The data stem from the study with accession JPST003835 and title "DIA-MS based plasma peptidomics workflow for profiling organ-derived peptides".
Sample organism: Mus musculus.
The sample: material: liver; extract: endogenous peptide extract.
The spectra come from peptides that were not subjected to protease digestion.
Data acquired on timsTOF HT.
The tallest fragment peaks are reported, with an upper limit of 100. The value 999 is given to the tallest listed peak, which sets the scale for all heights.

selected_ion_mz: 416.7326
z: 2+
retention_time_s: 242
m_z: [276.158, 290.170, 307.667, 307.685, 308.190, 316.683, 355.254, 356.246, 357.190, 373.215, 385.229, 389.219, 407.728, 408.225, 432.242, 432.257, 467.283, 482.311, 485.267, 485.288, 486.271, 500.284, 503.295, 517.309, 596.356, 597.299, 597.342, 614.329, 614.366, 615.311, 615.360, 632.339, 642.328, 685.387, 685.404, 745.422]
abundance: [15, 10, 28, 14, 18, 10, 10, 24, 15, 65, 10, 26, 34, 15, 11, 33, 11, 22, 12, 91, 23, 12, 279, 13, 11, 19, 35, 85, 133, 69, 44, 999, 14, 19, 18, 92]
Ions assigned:
- 276.158: y2
- 432.257: y3
- 503.295: y4
- 632.339: y5
- 745.422: y6
- 373.215: y6(2+)
- 685.404: b6
- 485.288: y4-18
- 486.271: y4-17
- 614.329: y5-18
- 615.311: y5-17
- 307.667: y5-18(2+)
- 407.728: precursor-18(2+)
- 357.190: internal EAR
Possible peptides:
1) SLEARKE (confidence 0.90)
Monoisotopic mass: 831.4450 Da | Explained intensity: 79% | Bonds covered: 6 of 6 | Observed mass: 831.451 Da